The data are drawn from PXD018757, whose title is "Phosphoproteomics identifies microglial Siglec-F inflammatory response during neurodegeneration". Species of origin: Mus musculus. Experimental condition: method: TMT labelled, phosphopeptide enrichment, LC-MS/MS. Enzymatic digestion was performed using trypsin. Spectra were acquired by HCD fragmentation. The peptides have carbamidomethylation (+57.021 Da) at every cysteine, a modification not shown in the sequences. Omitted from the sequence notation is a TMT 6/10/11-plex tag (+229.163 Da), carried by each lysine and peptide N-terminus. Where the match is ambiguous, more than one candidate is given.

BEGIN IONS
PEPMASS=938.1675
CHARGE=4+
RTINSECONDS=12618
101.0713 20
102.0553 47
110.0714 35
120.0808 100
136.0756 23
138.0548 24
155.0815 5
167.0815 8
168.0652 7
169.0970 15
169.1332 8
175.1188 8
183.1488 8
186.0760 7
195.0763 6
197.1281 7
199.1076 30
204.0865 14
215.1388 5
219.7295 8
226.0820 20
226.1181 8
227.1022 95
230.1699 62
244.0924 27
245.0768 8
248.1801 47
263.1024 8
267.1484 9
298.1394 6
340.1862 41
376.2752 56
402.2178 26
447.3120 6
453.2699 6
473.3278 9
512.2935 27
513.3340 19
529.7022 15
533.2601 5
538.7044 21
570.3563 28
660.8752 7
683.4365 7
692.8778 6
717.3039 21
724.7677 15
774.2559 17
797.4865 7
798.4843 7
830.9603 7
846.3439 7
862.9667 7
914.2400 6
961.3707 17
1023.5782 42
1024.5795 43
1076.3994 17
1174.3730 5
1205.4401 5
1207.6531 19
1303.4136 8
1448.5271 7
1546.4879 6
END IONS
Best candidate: GDMS(+79.97)DEDDENEFFDAPEIITM(+15.99)PENLGHK
Assignment confidence: 0.99
Also possible: nothing close
Formula: C151[13C]8H240N35[15N]2O61PS2
Calculated monoisotopic mass: 3748.6204 Da
Share of listed intensity explained: 55%
Protein: Oxysterol-binding protein 1 (Osbp, Q3B7Z2)
Position in protein: 346-373
Ion assignments: 102.0553 [immonium E]; 110.0714 [immonium H]; 120.0808 [immonium F]; 230.1699 [cleaved tag]; 298.1394 [int. APE]; 340.1862 [int. PEI]; 376.2752 [y(1)]; 402.2178 [b(2)]; 453.2699 [int. PEII]; 512.2935 [y(7)++]; 513.3340 [y(2)]; 533.2601 [b(3)]; 570.3563 [y(3)]; 660.8752 [y(10)-CH4SO++]; 683.4365 [y(4)]; 692.8778 [y(10)++]; 717.3039 [b(5)-H3PO4]; 797.4865 [y(5)]; 798.4843 [y(5) M+1]; 846.3439 [b(6)-H3PO4]; 961.3707 [b(7)-H3PO4]; 1023.5782 [y(7)]; 1024.5795 [y(7) M+1]; 1076.3994 [b(8)-H3PO4]; 1174.3730 [b(8)]; 1205.4401 [b(9)-H3PO4]; 1303.4136 [b(9)]; 1448.5271 [b(11)-H3PO4]; 1546.4879 [b(11)]